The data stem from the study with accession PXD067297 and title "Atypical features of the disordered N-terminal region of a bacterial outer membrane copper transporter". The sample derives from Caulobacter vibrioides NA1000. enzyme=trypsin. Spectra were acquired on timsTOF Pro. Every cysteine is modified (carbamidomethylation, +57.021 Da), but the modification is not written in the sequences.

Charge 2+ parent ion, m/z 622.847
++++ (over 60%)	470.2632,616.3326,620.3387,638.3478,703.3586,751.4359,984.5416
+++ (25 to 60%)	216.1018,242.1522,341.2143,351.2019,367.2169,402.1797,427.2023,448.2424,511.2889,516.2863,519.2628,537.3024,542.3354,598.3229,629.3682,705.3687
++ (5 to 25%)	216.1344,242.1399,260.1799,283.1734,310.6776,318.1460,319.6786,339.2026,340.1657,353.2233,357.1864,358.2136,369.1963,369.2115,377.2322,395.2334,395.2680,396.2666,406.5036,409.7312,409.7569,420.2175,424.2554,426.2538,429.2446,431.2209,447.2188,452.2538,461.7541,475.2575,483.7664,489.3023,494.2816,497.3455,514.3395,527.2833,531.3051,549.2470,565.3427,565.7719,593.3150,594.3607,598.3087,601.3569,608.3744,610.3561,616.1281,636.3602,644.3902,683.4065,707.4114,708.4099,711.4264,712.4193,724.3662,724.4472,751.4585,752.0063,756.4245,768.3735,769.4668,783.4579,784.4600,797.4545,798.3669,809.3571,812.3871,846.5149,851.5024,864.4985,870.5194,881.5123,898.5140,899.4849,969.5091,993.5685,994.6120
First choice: FLPALSPATLQS [confident, 99%]
PTMs: none; Chemical formula: C58H93N13O17; Calculated monoisotopic mass: 1243.6812 Da; Bond coverage: 6 of 11; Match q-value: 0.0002; Source protein: Large ribosomal subunit protein bL28 (rpmB, B8H0R5); Position in protein: 29-40; Peptide ends: one end was not made by the enzyme; Stretches of unproven order: F1-L2, A4-L5, P7-A8, L10-S12
Fragment ions: y2-H2O 216.1018, b3 358.2136, int. PALS 369.2115, int. LPAL 395.2680, y4-NH3 431.2209, y4 448.2424, int. PATLQ 511.2889, a5 514.3395, int. PALSPA 537.3024, b5 542.3354, y6-H2O 598.3229, y6 616.3326, b6 629.3682, y7 703.3586, b7-H2O 708.4099, a8 769.4668, b8 797.4545, b9 898.5140, y10 984.5416